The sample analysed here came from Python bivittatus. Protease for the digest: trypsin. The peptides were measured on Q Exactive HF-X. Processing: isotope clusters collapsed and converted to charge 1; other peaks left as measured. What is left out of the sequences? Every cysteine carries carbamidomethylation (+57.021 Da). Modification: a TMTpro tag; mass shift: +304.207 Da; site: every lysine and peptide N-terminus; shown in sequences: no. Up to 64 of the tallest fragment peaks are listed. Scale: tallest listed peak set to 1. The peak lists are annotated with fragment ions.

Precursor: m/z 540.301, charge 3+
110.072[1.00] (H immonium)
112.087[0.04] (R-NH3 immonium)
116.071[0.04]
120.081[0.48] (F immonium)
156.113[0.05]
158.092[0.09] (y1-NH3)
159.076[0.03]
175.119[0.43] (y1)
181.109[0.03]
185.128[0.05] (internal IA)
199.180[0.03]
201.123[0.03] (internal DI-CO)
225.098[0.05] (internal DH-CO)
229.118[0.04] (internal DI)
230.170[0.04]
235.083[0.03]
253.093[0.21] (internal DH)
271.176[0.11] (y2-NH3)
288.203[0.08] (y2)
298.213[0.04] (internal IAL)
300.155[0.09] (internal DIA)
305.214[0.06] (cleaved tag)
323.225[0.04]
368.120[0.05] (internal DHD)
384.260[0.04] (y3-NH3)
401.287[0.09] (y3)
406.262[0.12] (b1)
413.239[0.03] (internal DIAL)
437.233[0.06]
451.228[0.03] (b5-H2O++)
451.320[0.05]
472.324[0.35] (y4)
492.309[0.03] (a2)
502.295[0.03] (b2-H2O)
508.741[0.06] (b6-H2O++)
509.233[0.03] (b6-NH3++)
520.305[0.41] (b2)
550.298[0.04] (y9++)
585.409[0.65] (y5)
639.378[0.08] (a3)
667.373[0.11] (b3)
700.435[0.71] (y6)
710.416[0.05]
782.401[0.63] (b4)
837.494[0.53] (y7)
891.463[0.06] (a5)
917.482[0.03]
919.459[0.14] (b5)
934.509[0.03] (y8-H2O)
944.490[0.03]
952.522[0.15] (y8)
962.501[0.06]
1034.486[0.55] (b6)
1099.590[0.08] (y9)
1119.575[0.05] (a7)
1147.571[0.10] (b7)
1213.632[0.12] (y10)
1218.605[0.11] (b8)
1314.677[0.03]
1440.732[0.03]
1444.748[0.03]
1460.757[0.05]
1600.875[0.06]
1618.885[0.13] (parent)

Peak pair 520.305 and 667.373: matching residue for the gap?
Peak-to-peak difference 147.068; matches phenylalanine (F), residue mass 147.068.

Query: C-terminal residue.
Arginine, i.e. R.

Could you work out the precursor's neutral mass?
The value is 1617.881 Da, the product of (m/z − 1.00728) and 3.

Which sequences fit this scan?
TNFDHDIALLR, firm

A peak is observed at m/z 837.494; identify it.
Ion: y7. m/z: 837.494. Corresponds to the last 7 residues (HDIALLR), charge 1+.

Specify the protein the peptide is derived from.
Complement C1s subcomponent isoform X1 (C1S, A0A9F5MVR9), residues 560 to 570.

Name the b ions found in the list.
b1, b2, b3, b4, b5, b6, b7 and b8.

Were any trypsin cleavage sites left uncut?
Count: 0.